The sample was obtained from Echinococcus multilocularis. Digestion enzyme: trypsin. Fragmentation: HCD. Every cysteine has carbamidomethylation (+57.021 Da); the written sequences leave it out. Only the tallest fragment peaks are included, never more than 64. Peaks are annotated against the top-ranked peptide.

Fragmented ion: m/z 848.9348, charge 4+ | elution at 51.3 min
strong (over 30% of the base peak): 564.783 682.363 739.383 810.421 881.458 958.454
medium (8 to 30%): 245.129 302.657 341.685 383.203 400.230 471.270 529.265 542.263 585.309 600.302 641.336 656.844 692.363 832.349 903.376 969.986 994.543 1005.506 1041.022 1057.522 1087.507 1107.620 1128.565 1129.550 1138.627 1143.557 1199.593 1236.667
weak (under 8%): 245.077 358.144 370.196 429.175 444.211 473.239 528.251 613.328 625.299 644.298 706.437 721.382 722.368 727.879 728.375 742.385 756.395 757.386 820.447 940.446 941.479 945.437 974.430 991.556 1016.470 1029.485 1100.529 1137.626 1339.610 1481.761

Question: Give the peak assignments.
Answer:
* 400.230 = y3
* 471.270 = y4
* 585.309 = y5
* 682.363 = y6
* 341.685 = y6²⁺
* 739.383 = y7
* 370.196 = y7²⁺
* 810.421 = y8
* 881.458 = y9
* 994.543 = y10
* 1107.620 = y11
* 1236.667 = y12
* 941.479 = y18²⁺
* 969.986 = y19²⁺
* 1005.506 = y20²⁺
* 1041.022 = y21²⁺
* 528.251 = b5
* 641.336 = b6
* 742.385 = b7
* 958.454 = b9
* 1057.522 = b10
* 1128.565 = b11
* 1199.593 = b12
* 1143.557 = b23²⁺
* 383.203 = y3-NH3
* 940.446 = b9-H2O
* 358.144 = int PME
* 444.211 = int EADK
* 542.263 = int PMEAL

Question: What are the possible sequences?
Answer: VPMEALTTDVAALAAGMAEADKELIAAGPNAPQR
Probability: 0.98

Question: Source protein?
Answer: Formin proteiny 2 domain containing protein (EmuJ_001084800, A0A068YEZ1), residues 857 to 890.

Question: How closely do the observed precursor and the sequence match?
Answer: Calculated m/z: 848.9352; error: -0.4 ppm.

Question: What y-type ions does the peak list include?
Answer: y3, y4, y5, y6, y7, y8, y9, y10, y11, y12, y18, y19, y20 and y21.

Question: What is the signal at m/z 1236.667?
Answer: Peak at m/z 1236.667, assigned y12: the last 12 residues (ELIAAGPNAPQR), charge 1+.